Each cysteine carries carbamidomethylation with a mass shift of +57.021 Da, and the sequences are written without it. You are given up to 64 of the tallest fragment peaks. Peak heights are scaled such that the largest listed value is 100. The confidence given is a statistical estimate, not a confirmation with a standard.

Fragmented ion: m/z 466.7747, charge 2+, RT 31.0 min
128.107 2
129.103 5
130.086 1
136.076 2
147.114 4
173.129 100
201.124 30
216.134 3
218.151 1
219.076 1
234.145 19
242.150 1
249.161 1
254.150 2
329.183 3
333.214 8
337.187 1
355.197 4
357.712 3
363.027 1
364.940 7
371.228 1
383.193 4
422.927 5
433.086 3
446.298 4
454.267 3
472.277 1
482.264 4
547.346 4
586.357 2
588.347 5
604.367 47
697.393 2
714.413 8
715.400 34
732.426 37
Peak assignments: 147.114 y1 +K | 234.145 y2 +S | 333.214 y3 +V | 446.298 y4 +L | 547.346 y5 +T | 604.367 y6 +G | 732.426 y7 +Q | 201.124 b2 +SL | 329.183 b3 +Q | 129.103 y1-H2O | 130.086 y1-NH3 | 216.134 y2-H2O | 586.357 y6-H2O | 714.413 y7-H2O | 715.400 y7-NH3 | 357.712 y7-H2O++ | 173.129 a2 | 242.150 int. LQ | 371.228 int. GTLV
Match: SLQGTLVSK
Posterior probability: 99%
Lower-ranked matches: n/a
Molecular formula: C40H73N11O14; Monoisotopic mass: 931.5338 Da; Backbone bonds with an ion: 7 of 8; Protein's organism: Homo sapiens; Observed mass: 931.535 Da

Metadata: The sample under study is from Homo sapiens. Cleaved with trypsin. Fragmentation | HCD.